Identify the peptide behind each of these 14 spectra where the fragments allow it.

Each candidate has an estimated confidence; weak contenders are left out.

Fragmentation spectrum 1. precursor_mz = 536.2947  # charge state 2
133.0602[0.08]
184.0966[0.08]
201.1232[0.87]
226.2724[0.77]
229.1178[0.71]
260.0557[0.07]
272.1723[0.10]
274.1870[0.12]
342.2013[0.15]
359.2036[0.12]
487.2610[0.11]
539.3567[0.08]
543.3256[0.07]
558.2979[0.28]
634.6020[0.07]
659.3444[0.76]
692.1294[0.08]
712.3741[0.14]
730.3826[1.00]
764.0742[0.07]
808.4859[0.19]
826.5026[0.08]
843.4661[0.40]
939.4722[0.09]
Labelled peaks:
201.1232	a2
229.1178	b2
272.1723	y2
342.2013	b3
359.2036	y3
487.2610	y4
558.2979	y5
659.3444	y6
712.3741	y7-H2O
730.3826	y7
843.4661	y8
Proposed peptides: {"DLLATAQSPR": 0.99}
Chemical formula: C45H78N14O16
Calculated mass: 1070.5720 Da
Precursor mass error: +2.6 ppm
Share of listed intensity explained: 72%
Neutral mass: 1070.575 Da

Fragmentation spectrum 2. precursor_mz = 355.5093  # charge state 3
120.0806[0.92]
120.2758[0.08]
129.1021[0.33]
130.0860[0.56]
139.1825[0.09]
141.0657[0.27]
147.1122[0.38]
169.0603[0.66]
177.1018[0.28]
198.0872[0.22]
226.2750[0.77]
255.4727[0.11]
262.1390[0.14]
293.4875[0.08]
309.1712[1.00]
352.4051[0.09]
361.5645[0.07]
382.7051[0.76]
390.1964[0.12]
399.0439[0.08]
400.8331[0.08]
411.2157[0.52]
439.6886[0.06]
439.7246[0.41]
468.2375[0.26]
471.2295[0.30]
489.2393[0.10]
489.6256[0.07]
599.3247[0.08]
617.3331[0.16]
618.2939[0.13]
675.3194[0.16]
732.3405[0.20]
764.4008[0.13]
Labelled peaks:
120.0806	imm. F
129.1021	y1-H2O
130.0860	y1-NH3
147.1122	y1
169.0603	b2-H2O
262.1390	y2
293.4875	y9(3+)
309.1712	y6(2+)
382.7051	y7(2+)
390.1964	y4
411.2157	y8(2+)
439.7246	y9(2+)
468.2375	y10(2+)
599.3247	y6-H2O
617.3331	y6
675.3194	b7
732.3405	b8
764.4008	y7
Proposed peptides: {"EGGGFGR(me)GADK": 0.85, "anything else": 0.15}
Chemical formula: C44H69N15O16
Calculated mass: 1063.5047 Da
Precursor mass error: +1.3 ppm
Share of listed intensity explained: 71%
Protein's organism: Chlamydomonas reinhardtii
Neutral mass: 1063.506 Da

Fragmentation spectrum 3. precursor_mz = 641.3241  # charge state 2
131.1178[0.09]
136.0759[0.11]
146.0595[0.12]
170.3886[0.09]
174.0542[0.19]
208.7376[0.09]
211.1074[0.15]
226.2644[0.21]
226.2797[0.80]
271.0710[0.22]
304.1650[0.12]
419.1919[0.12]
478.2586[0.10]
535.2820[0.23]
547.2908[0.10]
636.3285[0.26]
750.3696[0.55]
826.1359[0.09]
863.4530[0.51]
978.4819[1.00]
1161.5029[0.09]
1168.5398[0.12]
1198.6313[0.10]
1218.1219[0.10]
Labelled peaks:
304.1650	b2
419.1919	b3
478.2586	y4
535.2820	y5
636.3285	y6
750.3696	y7
863.4530	y8
978.4819	y9
Proposed peptides: {"LW(kyn)DLNTGTTTR": 0.90}
Chemical formula: C54H88N16O20
Calculated mass: 1280.6361 Da
Precursor mass error: -1.9 ppm
Share of listed intensity explained: 52%
Neutral mass: 1280.634 Da

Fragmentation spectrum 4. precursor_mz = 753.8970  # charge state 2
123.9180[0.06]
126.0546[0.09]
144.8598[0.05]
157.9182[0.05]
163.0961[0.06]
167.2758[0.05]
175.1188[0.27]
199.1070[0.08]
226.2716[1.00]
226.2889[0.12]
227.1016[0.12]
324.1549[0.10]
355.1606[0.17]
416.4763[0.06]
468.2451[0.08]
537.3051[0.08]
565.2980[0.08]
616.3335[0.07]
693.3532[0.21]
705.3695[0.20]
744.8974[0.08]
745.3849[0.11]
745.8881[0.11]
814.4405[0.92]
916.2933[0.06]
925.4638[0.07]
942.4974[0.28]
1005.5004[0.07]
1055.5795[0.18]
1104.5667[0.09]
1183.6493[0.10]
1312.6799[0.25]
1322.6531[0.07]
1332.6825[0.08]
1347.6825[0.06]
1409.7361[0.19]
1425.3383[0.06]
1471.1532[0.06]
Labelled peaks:
175.1188	y1
199.1070	PT internal
227.1016	PE internal
324.1549	b3
355.1606	PEQ internal
468.2451	PEQL internal
537.3051	a5
565.2980	b5
616.3335	y5
693.3532	b6
705.3695	y12(2+)
744.8974	p-H2O(2+)
745.3849	p-NH3(2+)
745.8881	p-NH3(2+) isotope
814.4405	y7
925.4638	y8-NH3
942.4974	y8
1005.5004	b9
1055.5795	y9
1104.5667	b10
1183.6493	y10
1312.6799	y11
1332.6825	b12
1409.7361	y12
Proposed peptides: {"PPEQLQPTNVLDR": 0.99}
Chemical formula: C65H107N19O22
Calculated mass: 1505.7838 Da
Precursor mass error: -2.9 ppm
Share of listed intensity explained: 68%
Protein's organism: Chlamydomonas reinhardtii
Neutral mass: 1505.779 Da

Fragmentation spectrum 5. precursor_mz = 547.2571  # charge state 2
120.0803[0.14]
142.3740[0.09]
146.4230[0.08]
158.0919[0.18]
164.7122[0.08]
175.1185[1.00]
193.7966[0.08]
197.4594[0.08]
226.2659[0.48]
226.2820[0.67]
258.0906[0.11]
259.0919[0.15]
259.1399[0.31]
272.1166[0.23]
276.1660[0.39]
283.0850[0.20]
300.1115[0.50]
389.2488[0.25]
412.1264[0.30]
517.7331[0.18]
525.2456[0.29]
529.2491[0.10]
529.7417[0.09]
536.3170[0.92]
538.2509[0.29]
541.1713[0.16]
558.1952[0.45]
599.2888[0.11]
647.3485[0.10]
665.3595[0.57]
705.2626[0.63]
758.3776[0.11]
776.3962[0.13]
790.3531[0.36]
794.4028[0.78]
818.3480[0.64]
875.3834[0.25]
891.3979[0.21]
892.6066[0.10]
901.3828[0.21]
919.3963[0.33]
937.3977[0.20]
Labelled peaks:
120.0803	imm. F
158.0919	y1-NH3
175.1185	y1
259.0919	EE internal
259.1399	y2-NH3
272.1166	a2
276.1660	y2
283.0850	b2-NH3
300.1115	b2
389.2488	y3
412.1264	b3-NH3
536.3170	y4
538.2509	p-H2O(2+)
541.1713	b4-NH3
558.1952	b4
647.3485	y5-H2O
665.3595	y5
705.2626	b5
776.3962	y6-H2O
790.3531	a6
794.4028	y6
818.3480	b6
891.3979	a7
901.3828	b7-H2O
919.3963	b7
Proposed peptides: {"C(pyrocam)REEFLTR": 0.75, "anything else": 0.25}
Neutral mass: 1092.500 Da

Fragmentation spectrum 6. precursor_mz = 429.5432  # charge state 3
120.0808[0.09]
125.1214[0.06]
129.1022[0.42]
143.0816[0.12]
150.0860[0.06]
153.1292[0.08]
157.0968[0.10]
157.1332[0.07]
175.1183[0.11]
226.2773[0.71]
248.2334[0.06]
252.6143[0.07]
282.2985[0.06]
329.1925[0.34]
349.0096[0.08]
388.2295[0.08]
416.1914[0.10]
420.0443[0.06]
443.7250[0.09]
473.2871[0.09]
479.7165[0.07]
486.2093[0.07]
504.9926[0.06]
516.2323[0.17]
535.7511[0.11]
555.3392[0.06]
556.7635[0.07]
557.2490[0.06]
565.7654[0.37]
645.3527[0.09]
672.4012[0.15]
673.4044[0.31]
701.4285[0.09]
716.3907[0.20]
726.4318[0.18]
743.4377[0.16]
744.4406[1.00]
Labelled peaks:
129.1022	a2
157.0968	b2
175.1183	y1
329.1925	y3
416.1914	y7(2+)
479.7165	b9(2+)
516.2323	y9(2+)
557.2490	y10-NH3(2+)
565.7654	y10(2+)
Proposed peptides: {"GVVAEVIHDPGR and a calcium ion in place of two protons (+37.947 Da), position not fixed by the fragments": 0.40, "anything else": 0.60}
Neutral mass: 1285.608 Da

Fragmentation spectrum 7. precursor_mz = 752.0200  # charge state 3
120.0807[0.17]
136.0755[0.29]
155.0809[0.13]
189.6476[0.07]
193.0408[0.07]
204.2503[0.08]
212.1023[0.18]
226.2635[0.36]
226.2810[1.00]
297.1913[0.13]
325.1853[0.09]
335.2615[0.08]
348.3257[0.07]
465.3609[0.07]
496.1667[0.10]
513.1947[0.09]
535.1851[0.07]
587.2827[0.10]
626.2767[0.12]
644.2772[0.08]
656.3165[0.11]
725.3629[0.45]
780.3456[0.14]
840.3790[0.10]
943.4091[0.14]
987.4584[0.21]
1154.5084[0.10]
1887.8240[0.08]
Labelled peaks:
120.0807	imm. F
136.0755	imm. Y
212.1023	PGG internal
325.1853	PGGI internal
513.1947	PDGNE internal
587.2827	PGGIFD internal
626.2767	b6
656.3165	y12(2+)
725.3629	y6
780.3456	b8
840.3790	y7
943.4091	b9
987.4584	y8
1154.5084	b12
Proposed peptides: {"LPDGNEPGYPGGIFDPFGW(kyn)SK": 0.35, "anything else": 0.65}
Neutral mass: 2253.038 Da

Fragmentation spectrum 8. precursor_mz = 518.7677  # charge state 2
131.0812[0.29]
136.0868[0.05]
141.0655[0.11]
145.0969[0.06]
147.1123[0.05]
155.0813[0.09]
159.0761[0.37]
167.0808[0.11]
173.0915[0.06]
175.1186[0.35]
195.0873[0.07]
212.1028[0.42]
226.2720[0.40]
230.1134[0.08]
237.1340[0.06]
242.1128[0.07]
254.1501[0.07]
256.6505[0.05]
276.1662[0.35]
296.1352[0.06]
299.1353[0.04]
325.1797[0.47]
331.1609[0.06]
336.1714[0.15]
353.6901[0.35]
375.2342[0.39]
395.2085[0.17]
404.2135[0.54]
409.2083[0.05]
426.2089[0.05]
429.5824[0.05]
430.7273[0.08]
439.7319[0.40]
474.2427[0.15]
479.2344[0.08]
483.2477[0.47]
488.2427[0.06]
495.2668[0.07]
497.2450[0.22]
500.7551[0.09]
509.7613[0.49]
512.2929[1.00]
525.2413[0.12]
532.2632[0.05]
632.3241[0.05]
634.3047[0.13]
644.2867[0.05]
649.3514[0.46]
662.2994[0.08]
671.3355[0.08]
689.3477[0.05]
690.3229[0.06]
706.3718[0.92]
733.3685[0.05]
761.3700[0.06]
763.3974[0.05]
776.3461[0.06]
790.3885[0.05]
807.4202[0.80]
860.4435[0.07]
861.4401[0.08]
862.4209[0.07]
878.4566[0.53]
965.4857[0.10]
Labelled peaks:
131.0812	a2
141.0655	b2-H2O
145.0969	AT-CO internal
155.0813	AT-H2O internal
159.0761	b2
173.0915	AT internal
175.1186	y1
195.0873	GH internal
212.1028	b3-H2O
230.1134	b3
237.1340	HV internal
276.1662	y2
296.1352	TGH internal
325.1797	y5(2+)
331.1609	b4
353.6901	y6(2+)
375.2342	y3
395.2085	y7-H2O(2+)
404.2135	y7(2+)
430.7273	y8-H2O(2+)
439.7319	y8(2+)
474.2427	y9-H2O(2+)
483.2477	y9(2+)
495.2668	y4-NH3
497.2450	a6
509.7613	p-H2O(2+)
512.2929	y4
525.2413	b6
632.3241	y5-NH3
634.3047	a7
644.2867	b7-H2O
649.3514	y5
662.2994	b7
689.3477	y6-NH3
706.3718	y6
733.3685	a8
761.3700	b8
790.3885	y7-NH3
807.4202	y7
860.4435	y8-H2O
861.4401	y8-H2O isotope
862.4209	b9
878.4566	y8
965.4857	y9
Proposed peptides: {"ASATGHHVTR": 0.99}
Chemical formula: C42H69N17O14
Calculated mass: 1035.5210 Da
Precursor mass error: -0.1 ppm
Share of listed intensity explained: 87%
Neutral mass: 1035.521 Da

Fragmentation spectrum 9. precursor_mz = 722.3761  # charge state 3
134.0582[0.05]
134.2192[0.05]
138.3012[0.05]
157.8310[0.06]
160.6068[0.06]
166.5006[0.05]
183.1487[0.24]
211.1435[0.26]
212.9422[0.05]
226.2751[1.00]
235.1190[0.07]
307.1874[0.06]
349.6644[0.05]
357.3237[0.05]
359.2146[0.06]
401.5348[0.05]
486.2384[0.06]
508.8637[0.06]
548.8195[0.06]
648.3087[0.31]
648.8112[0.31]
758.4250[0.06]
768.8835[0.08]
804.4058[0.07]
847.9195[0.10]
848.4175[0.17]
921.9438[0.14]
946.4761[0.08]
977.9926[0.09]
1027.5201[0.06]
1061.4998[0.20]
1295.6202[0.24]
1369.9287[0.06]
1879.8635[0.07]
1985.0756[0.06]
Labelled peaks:
183.1487	a2
211.1435	b2
648.3087	y11(2+)
648.8112	y11(2+) isotope
768.8835	y14(2+)
804.4058	y15(2+)
847.9195	y16(2+)
848.4175	y16(2+) isotope
946.4761	y8
977.9926	y18(2+)
1061.4998	y9
1295.6202	y11
Proposed peptides: {"IPLFSAAGLPHN(deam)DIAAQIC(cam)R": 0.90}
Chemical formula: C96H153N27O28S
Calculated mass: 2164.1099 Da
Precursor mass error: -1.6 ppm
Share of listed intensity explained: 48%
Protein's organism: Chlamydomonas reinhardtii
Neutral mass: 2164.106 Da

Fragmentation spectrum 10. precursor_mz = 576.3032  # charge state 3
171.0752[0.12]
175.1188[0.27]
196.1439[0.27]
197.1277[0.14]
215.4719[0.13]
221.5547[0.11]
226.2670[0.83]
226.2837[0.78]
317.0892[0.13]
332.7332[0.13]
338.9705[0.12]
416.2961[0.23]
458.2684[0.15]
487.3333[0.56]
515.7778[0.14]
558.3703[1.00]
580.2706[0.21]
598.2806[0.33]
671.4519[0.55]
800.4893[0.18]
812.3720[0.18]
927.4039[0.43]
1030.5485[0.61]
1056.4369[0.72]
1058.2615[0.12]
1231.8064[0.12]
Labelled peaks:
175.1188	y1
416.2961	y3
458.2684	y8(2+)
487.3333	y4
515.7778	y9(2+)
558.3703	y5
580.2706	b6-H2O
598.2806	b6
671.4519	y6
800.4893	y7
812.3720	b8
927.4039	b9
1030.5485	y9
1056.4369	b10
Proposed peptides: {"QLESGT(-h2o)VDDELAALKR": 0.50, "QLES(-h2o)GTVDDELAALKR": 0.25, "QLE(-h2o)SGTVDDELAALKR": 0.15}
Protein's organism: Chlamydomonas reinhardtii
Neutral mass: 1725.888 Da

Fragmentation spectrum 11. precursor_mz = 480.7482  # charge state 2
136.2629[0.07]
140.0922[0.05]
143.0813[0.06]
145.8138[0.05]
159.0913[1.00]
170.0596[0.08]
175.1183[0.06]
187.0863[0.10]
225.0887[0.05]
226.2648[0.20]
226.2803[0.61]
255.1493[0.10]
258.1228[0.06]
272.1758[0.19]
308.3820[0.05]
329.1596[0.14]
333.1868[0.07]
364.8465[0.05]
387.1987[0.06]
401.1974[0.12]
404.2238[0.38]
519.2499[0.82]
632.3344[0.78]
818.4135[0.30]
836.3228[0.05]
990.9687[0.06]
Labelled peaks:
143.0813	b2
159.0913	imm. W
175.1183	y1
258.1228	AW internal
329.1596	b3
333.1868	y3
387.1987	y4-NH3
401.1974	y7-NH3(2+)
404.2238	y4
519.2499	y5
632.3344	y6
818.4135	y7
Proposed peptides: {"AAWLDAASR": 0.99}
Chemical formula: C42H65N13O13
Calculated mass: 959.4825 Da
Precursor mass error: -0.7 ppm
Share of listed intensity explained: 69%
Neutral mass: 959.482 Da

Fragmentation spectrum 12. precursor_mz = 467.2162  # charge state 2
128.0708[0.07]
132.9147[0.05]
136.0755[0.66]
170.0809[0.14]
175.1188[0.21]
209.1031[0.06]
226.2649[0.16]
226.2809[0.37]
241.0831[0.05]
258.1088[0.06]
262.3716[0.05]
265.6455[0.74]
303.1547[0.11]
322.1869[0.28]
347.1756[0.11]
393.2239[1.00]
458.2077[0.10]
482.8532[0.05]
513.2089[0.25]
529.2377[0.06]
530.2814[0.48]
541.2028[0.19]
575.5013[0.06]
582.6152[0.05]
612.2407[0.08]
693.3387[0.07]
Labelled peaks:
136.0755	imm. Y
175.1188	y1
209.1031	HA internal
241.0831	b2
265.6455	y4(2+)
322.1869	y2
347.1756	y5(2+)
393.2239	y3
458.2077	p-H2O(2+)
513.2089	a4
530.2814	y4
541.2028	b4
612.2407	b5
693.3387	y5
Proposed peptides: {"(pyro)-EEYHAFR": 0.70, "anything else": 0.30}
Neutral mass: 932.418 Da

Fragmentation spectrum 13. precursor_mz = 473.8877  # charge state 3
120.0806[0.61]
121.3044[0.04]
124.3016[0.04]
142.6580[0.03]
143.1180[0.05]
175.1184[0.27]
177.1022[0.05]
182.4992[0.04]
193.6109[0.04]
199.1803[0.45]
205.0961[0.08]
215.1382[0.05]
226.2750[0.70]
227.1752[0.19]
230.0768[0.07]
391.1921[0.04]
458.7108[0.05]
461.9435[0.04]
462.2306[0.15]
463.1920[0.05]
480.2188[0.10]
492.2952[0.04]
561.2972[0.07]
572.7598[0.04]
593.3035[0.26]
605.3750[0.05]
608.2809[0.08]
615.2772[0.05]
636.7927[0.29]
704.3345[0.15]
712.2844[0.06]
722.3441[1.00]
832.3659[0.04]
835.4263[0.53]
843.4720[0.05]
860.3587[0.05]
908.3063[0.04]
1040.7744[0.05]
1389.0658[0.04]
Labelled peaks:
120.0806	imm. F
175.1184	y1
177.1022	a2
205.0961	b2
391.1921	y3
458.7108	y8(2+)
462.2306	y4
561.2972	y5
572.7598	y10(2+)
608.2809	y11(2+)
636.7927	y12(2+)
712.2844	b7
Proposed peptides: {"FGAVEDAFVATDR and a sodium ion in place of a proton (+21.982 Da), position not fixed by the fragments": 0.90}
Protein's organism: Chlamydomonas reinhardtii
Neutral mass: 1418.641 Da

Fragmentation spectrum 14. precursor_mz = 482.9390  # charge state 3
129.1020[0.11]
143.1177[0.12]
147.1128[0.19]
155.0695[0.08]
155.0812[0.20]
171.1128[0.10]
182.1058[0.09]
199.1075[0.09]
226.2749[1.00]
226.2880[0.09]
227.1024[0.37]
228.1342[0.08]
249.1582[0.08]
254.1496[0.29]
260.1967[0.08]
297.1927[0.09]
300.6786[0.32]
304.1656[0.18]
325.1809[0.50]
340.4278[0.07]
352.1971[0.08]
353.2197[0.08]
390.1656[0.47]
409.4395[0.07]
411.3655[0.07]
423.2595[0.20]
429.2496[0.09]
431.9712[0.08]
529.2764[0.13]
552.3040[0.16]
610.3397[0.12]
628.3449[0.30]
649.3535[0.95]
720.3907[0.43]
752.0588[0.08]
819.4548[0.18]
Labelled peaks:
129.1020	y1-H2O
143.1177	VA-CO internal
147.1128	y1
155.0812	PG internal
171.1128	VA internal
199.1075	PE-CO internal
227.1024	PE internal
254.1496	PGV internal
260.1967	y2
304.1656	b2
325.1809	y5(2+)
353.2197	PGVV internal
390.1656	PEY internal
423.2595	y3
529.2764	b5
552.3040	y4
610.3397	b6-H2O
628.3449	b6
649.3535	y5
720.3907	y6
819.4548	y7
Proposed peptides: {"LW(kyn)APGVVAPEYLK": 0.90}
Chemical formula: C70H107N15O18
Calculated mass: 1445.7919 Da
Precursor mass error: +2.3 ppm
Share of listed intensity explained: 69%
Neutral mass: 1445.795 Da

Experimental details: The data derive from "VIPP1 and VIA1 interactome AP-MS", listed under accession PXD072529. Organisms in this study: Synechocystis sp. PCC 6803 and Chlamydomonas reinhardtii. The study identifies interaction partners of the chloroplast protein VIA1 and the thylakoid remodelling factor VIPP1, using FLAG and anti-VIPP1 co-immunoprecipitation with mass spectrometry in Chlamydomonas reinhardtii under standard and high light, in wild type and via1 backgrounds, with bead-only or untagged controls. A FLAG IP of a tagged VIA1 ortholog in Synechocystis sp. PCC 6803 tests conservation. Sample conditions: extract: co-immunoprecipitation eluate, in-gel trypsin digest. Proteins were digested with trypsin. The data were collected using HCD fragmentation.